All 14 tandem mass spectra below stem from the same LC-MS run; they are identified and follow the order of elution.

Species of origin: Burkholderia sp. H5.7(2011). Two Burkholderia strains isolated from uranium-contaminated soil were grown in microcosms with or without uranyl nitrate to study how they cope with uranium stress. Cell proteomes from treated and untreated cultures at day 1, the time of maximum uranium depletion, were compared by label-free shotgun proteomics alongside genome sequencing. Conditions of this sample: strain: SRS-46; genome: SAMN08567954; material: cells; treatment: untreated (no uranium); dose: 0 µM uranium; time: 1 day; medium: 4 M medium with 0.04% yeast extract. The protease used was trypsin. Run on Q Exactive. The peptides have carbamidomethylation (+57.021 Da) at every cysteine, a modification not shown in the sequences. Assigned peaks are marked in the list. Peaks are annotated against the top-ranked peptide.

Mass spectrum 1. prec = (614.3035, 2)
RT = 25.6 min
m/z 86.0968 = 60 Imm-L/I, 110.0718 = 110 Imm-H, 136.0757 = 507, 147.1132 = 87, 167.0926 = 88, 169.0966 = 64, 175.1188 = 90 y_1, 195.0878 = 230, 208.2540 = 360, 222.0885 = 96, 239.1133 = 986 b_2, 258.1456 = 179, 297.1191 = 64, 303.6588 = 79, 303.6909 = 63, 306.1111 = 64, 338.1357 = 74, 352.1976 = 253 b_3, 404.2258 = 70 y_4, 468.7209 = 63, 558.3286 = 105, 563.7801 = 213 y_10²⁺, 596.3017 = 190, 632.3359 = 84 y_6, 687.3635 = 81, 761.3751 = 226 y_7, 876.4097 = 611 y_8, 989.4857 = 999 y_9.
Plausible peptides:
  THLDEVESAAR [99%]
Calculated mass: 1226.5891 Da
Share of listed intensity explained: 61%
Residues the ladder does not order: V6-E7, S8-A10

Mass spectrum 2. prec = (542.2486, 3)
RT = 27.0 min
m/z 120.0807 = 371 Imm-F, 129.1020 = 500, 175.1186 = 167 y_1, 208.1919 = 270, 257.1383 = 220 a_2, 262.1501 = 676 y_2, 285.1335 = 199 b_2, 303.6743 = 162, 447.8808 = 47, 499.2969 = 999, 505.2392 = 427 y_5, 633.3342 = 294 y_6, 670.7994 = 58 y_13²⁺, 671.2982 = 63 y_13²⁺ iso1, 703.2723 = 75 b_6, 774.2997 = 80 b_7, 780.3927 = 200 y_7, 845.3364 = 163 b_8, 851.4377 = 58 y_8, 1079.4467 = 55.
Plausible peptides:
  HFSDTDAAFKGADSR [99%]
Calculated mass: 1623.7277 Da
Share of listed intensity explained: 60%
Residues the ladder does not order: H1-F2, S3-D6, G11-D13

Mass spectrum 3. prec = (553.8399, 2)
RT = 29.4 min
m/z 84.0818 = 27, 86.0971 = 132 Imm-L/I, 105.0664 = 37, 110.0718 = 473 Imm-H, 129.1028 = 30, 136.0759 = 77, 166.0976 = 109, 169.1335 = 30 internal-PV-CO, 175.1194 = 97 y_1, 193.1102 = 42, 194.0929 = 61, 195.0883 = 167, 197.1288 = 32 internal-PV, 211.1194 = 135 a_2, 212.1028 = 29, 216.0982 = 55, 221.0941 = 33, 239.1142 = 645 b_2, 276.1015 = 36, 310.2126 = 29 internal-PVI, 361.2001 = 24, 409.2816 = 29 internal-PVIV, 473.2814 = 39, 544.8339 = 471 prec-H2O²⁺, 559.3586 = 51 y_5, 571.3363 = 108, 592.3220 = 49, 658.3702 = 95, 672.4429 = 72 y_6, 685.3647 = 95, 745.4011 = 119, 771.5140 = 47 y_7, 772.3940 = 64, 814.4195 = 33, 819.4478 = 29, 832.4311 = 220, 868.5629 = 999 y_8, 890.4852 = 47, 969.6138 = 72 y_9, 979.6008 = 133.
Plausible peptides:
  HTPVIVLTAR [99%]
Calculated mass: 1105.6608 Da
Share of listed intensity explained: 65%
Residues the ladder does not order: V6-A9
Apparently also in the isolation window: AGM[+15.9949]SSSPLWR (2+, m/z 554.27): b_3 276.10, y_2 361.20, y_4 571.34, y_5 658.37, y_6 745.40, y_7 832.43

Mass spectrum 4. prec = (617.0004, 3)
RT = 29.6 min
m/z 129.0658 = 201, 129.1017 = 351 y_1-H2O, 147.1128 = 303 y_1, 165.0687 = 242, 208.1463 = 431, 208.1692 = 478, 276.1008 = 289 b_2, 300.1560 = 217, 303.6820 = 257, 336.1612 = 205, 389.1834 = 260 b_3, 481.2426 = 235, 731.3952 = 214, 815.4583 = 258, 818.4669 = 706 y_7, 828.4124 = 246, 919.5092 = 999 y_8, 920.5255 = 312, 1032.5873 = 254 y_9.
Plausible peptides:
  M[+15.9949]QLATQQLTNTSQLKK [90%]
Calculated mass: 1847.9775 Da
Share of listed intensity explained: 49%
Residues the ladder does not order: M1-Q2, A4-Q7, N10-K15

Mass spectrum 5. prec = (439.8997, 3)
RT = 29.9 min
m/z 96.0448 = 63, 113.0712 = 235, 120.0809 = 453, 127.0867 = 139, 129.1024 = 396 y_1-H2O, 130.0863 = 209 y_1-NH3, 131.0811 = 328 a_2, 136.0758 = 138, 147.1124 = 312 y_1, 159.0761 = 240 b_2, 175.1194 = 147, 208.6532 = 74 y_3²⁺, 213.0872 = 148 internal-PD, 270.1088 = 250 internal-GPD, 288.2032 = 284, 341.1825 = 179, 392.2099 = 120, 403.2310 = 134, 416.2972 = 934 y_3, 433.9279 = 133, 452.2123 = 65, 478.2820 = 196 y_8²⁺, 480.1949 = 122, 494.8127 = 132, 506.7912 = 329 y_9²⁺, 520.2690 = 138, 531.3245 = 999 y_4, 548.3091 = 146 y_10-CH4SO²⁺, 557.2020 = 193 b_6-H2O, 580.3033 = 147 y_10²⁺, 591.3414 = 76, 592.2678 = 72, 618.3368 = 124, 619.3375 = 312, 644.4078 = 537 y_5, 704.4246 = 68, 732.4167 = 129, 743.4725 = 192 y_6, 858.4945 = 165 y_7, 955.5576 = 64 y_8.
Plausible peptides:
  GTM[+15.9949]GPDVIDIRK [99%]
Calculated mass: 1316.6758 Da
Share of listed intensity explained: 64%
Residues the ladder does not order: G1-T2, I10-R11

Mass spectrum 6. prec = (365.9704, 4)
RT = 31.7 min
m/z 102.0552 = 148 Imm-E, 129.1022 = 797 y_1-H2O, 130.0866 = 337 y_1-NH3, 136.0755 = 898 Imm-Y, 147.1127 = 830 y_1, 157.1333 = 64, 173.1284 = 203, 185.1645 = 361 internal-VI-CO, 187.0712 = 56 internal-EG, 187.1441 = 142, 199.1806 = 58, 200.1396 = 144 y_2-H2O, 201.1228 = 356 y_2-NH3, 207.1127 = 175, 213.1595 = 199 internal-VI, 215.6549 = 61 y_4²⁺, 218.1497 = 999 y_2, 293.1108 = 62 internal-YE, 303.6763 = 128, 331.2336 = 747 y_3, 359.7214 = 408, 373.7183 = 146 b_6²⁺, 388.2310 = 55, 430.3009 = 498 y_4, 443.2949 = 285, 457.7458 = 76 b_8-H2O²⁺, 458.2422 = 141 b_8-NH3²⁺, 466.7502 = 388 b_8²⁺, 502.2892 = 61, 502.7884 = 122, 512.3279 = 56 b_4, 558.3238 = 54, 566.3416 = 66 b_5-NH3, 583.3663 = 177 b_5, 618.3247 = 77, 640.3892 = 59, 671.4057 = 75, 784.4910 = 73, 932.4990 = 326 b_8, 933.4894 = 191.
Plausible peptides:
  KRVQAYEGVVIAK [99%]
Calculated mass: 1459.8511 Da
Share of listed intensity explained: 78%
Residues the ladder does not order: K1-Q4, E7-G8

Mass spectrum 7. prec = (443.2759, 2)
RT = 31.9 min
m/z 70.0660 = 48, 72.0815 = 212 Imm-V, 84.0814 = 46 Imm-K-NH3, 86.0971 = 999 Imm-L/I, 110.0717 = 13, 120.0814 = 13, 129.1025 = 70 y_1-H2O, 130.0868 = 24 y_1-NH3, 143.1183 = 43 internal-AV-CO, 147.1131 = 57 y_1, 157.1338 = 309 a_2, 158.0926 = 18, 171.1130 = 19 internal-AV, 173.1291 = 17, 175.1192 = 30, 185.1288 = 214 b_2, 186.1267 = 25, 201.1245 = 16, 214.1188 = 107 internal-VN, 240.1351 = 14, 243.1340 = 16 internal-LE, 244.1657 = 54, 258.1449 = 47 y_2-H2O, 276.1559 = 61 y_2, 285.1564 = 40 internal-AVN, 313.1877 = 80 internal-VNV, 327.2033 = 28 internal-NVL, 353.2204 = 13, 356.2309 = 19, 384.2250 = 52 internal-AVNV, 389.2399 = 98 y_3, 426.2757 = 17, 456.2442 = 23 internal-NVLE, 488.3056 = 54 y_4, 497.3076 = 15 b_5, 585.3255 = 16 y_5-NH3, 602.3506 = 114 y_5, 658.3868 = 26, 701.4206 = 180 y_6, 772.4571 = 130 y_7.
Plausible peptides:
  LAVNVLEK [99%]
Calculated mass: 884.5331 Da
Share of listed intensity explained: 90%
Residues the ladder does not order: none

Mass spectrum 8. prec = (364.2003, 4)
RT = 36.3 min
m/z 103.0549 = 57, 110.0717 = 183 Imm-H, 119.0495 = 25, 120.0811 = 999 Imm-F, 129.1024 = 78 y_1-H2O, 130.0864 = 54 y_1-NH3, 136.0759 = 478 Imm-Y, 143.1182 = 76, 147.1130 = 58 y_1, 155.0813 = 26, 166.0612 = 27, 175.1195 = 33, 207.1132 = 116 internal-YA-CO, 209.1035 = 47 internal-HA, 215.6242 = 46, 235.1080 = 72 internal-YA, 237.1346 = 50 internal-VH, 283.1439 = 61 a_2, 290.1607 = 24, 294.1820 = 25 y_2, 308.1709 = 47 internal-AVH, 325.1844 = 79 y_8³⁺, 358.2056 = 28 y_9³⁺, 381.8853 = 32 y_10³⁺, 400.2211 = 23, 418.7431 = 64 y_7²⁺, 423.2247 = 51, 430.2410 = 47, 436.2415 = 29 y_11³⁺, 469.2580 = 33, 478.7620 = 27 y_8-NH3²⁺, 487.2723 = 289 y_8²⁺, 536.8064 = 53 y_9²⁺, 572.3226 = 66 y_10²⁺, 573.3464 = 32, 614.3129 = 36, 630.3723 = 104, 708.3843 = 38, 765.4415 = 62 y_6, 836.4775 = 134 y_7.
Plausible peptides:
  FYAVHAARPFFK [99%]
Calculated mass: 1452.7666 Da
Share of listed intensity explained: 82%
Residues the ladder does not order: A7-F10

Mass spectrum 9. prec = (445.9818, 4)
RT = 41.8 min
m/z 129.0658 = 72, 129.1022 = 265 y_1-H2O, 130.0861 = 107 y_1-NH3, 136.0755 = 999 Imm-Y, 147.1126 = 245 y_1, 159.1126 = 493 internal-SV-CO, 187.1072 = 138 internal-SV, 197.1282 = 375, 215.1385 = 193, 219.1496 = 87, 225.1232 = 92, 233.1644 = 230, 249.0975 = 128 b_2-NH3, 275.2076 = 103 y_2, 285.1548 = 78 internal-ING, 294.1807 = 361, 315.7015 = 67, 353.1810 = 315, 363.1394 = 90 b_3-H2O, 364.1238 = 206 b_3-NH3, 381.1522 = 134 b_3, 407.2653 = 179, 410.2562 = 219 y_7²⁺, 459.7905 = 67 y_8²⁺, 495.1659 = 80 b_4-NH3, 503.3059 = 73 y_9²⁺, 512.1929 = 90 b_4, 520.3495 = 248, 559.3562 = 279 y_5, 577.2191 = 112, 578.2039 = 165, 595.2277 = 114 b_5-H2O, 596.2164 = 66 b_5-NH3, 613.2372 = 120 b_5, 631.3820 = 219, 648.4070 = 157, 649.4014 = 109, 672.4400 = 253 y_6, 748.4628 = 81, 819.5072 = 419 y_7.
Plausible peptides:
  QHDMTYSVFINGLKK [99%]
Calculated mass: 1779.8978 Da
Share of listed intensity explained: 61%
Residues the ladder does not order: Q1-D3, N11-L13

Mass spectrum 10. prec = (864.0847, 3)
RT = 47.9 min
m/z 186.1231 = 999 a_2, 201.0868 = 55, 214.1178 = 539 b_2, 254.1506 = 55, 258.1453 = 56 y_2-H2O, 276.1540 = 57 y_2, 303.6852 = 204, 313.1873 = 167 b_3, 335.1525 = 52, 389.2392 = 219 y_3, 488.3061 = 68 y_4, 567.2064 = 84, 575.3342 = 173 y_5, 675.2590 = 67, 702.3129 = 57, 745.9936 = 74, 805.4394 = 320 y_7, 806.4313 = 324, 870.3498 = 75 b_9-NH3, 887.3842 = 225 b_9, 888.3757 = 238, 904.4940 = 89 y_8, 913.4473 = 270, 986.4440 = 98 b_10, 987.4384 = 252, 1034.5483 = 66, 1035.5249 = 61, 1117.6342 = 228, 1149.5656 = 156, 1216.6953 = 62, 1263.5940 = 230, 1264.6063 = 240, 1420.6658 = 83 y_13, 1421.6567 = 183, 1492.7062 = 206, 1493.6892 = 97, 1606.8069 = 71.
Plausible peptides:
  NVVDGDTGEVIASANDEVTESVLEK [90%]
Calculated mass: 2589.2294 Da
Share of listed intensity explained: 49%
Residues the ladder does not order: N1-V2, D4-E9, I11-A12, S13-E17, T19-E20, E24-K25

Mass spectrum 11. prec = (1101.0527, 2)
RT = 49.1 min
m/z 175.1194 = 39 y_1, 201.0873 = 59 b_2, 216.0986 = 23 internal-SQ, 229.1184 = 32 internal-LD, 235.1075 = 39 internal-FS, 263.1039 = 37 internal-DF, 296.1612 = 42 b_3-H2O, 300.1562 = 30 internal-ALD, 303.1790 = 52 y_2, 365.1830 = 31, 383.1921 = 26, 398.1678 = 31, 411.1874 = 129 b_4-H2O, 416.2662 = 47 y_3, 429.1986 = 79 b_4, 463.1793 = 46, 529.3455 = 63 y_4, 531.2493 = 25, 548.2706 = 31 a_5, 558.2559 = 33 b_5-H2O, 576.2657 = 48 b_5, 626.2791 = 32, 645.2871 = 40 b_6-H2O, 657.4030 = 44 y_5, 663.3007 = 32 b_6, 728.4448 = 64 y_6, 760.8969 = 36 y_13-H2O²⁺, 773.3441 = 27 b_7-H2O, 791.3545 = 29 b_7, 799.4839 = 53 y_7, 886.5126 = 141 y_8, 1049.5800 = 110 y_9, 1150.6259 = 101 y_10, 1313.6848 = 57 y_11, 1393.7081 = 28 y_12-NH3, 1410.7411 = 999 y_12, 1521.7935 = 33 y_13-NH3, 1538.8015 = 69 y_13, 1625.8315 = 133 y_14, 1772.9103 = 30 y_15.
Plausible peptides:
  EALDFSQPYTYSAAQLIQR [99%]
Calculated mass: 2200.0800 Da
Share of listed intensity explained: 94%
Residues the ladder does not order: E1-A2, L3-D4

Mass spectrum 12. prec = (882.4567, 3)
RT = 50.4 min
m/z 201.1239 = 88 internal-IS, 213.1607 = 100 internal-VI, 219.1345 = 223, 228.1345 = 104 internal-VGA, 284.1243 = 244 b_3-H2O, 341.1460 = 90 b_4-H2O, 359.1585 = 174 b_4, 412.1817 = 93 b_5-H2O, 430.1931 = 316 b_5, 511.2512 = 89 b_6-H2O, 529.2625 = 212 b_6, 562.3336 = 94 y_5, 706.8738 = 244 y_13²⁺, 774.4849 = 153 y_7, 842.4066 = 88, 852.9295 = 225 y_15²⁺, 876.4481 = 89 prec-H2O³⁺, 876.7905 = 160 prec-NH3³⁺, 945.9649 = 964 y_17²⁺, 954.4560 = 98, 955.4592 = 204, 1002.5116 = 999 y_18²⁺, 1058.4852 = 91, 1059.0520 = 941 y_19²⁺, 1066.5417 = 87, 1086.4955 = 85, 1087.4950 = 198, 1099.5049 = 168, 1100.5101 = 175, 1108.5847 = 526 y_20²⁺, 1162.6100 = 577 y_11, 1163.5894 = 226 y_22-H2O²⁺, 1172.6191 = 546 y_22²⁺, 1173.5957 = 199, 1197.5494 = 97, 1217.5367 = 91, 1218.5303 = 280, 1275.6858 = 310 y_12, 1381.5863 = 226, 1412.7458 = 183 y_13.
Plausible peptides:
  DSVGAVILGEYEHISEGDIVKTTGR [99%]
Calculated mass: 2644.3344 Da
Share of listed intensity explained: 77%
Residues the ladder does not order: D1-V3, G9-E10, Y11-E12, S15-D18, I19-V20, K21-R25

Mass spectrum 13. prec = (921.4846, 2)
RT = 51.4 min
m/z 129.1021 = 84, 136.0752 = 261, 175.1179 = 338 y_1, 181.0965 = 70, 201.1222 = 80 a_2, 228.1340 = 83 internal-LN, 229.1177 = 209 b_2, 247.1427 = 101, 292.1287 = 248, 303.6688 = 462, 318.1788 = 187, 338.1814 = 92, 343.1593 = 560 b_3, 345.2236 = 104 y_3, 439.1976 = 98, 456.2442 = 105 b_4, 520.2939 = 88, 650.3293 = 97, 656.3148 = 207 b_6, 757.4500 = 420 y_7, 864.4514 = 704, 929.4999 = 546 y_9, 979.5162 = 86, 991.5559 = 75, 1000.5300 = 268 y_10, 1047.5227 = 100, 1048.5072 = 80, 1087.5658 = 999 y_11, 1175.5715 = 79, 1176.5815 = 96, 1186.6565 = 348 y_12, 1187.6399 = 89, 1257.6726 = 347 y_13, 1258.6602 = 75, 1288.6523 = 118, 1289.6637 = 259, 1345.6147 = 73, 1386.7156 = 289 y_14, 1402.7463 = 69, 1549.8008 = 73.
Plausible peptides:
  DLNIEAVSAGDGIIEGIR [99%]
Calculated mass: 1840.9531 Da
Share of listed intensity explained: 57%
Residues the ladder does not order: D1-L2, G10-D11, G12-E15, G16-I17

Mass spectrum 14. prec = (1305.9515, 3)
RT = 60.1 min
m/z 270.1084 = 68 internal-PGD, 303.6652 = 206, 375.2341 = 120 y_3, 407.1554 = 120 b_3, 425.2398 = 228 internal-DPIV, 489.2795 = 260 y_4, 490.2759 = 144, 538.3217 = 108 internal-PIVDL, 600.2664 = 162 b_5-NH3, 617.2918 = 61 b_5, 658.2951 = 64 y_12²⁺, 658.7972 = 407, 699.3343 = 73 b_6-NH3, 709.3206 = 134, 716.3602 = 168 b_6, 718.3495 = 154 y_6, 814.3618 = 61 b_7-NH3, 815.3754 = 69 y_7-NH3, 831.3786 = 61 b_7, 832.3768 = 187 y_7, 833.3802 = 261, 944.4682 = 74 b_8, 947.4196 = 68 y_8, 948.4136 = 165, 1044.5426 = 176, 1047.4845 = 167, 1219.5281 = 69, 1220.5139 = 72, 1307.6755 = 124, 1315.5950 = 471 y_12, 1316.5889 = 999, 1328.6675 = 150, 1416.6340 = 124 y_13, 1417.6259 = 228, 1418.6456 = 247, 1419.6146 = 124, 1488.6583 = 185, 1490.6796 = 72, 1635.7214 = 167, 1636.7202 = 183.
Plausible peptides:
  QYDPIVDLVQGVTADNYFGSVFATPGDVDNNDNSLR [90%]
Calculated mass: 3914.8235 Da
Share of listed intensity explained: 39%
Residues the ladder does not order: Q1-D3, P4-I5, V9-A23, P25-V28, N31-D32, S34-R36